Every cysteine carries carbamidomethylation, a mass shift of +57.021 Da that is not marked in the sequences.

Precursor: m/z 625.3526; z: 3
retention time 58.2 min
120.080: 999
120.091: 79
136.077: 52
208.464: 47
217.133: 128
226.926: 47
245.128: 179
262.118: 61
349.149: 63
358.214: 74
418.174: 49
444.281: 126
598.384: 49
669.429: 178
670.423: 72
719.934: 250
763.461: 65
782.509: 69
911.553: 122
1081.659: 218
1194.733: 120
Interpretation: GGFSSPFLGIELPKPLSK - 0.99
PTMs: none
Formula: C89H140N20O24
Precursor mass error: +0.6 ppm
Explained intensity: 87%
Taxon: Caenorhabditis elegans
Neutral mass: 1873.036 Da
Stretches of unproven order: G1-F3, P6-F7, G9-I10, P13-K14, P15-K18
Fragment annotation: [(444.281, "y4"), (669.429, "y6"), (782.509, "y7"), (911.553, "y8"), (1081.659, "y10"), (1194.733, "y11"), (719.934, "y13^2"), (262.118, "b3"), (349.149, "b4"), (418.174, "b5-18"), (217.133, "internal PF-28"), (245.128, "internal PF"), (358.214, "internal PFL"), (120.080, "imm F")]

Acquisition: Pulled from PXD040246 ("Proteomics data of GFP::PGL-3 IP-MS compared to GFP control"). Source organism: Caenorhabditis elegans. The sample: material: embryos; treatment: heat stress (26 °C); extract: GFP-Trap immunoprecipitation. Enzyme: trypsin. Data were collected with HCD fragmentation on Orbitrap Exploris 480.